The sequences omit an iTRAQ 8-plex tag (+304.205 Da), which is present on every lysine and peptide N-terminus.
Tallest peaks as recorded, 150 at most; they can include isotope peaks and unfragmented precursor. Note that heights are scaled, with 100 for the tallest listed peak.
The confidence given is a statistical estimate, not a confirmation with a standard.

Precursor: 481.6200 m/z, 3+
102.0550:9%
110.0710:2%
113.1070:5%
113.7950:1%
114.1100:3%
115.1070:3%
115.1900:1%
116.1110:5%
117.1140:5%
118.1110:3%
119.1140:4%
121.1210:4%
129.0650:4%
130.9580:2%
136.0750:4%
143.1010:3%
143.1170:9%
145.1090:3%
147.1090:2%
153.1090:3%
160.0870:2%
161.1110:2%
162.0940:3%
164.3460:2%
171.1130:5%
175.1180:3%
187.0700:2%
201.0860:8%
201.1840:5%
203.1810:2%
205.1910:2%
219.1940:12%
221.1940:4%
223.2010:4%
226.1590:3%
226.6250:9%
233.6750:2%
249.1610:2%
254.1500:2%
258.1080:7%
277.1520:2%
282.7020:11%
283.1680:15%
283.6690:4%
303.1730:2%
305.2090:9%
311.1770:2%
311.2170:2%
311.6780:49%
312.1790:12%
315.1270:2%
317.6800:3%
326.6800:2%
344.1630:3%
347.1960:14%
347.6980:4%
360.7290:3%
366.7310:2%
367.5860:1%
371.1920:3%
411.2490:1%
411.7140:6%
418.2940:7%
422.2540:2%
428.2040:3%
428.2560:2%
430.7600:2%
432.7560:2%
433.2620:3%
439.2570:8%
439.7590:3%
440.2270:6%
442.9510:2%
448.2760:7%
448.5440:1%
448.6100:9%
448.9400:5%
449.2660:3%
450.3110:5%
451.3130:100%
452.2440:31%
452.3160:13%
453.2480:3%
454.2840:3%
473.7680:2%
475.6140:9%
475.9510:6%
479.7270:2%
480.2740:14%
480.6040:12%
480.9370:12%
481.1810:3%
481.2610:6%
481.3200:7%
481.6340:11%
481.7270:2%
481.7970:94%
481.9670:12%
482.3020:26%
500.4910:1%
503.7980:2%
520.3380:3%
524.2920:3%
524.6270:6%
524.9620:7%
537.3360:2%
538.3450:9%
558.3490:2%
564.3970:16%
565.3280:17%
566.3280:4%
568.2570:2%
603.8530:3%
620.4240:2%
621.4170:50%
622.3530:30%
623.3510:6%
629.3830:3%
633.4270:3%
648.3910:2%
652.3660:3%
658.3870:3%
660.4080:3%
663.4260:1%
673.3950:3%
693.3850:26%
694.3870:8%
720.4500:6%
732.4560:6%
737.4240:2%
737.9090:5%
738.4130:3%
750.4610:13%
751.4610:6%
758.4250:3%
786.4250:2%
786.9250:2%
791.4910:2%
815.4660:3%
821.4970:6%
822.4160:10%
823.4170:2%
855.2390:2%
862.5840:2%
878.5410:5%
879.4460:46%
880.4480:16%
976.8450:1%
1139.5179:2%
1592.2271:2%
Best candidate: M[Oxidation]LGAEGLK
Estimated probability: 99%
Modifications: oxidation on M1
Monoisotopic mass: 1441.8424 Da
Precursor error: -2.9 ppm
Explained intensity: 48%
Bond coverage: 7 of 7
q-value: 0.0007
Source protein: Glycine cleavage system P protein (GDCP, B7G5Z8)
Species: Phaeodactylum tricornutum
Precursor neutral mass: 1441.838 Da
Order not fixed by the main ion series: none
Identified fragments:
y1+ 451.3130
y3+ 621.4170
b6+ 879.4460
b1+ 452.2440
b3+ 622.3530
b4+ 693.3850
b2+ 565.3280
b6+ M+1 880.4480
y2+ 564.3970
y4+ 750.4610
y1+ M+1 452.3160
y2++ 282.7020
tag ion 305.2090
immonium E 102.0550
precursor-H2O+++ 475.6140
internal LG-CO 143.1170
b4+ M+1 694.3870
internal AE 201.0860
internal GAE 258.1080
y5+ 821.4970
precursor-H2O+++ M+1 475.9510
b3+ M+1 623.3510
y4+ M+1 751.4610
y4-H2O+ 732.4560
reporter ion 117.1140
reporter ion 113.1070
reporter ion 116.1110
internal LG 171.1130
reporter ion 121.1210
b2+ M+1 566.3280
reporter ion 119.1140
internal GA 129.0650
reporter ion 114.1100
reporter ion 115.1070
reporter ion 118.1110
b4-CH4SO+ 629.3830
y1++ 226.1590
internal LGAE 371.1920
b1+ M+1 453.2480
b5-CH4SO+ 758.4250
internal GAEG 315.1270
internal EG 187.0700
a2+ 537.3360
b3-CH4SO+ 558.3490
y3++ 311.2170
y6-H2O++ 430.7600
y4-H2O++ 366.7310
y5++ 411.2490

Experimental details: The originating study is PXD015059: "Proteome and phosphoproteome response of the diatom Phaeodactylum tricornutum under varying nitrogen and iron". The biological material was derived from Phaeodactylum tricornutum. Sample details: material: cells. Digestion: trypsin. Note that the instrument was LTQ Orbitrap Velos.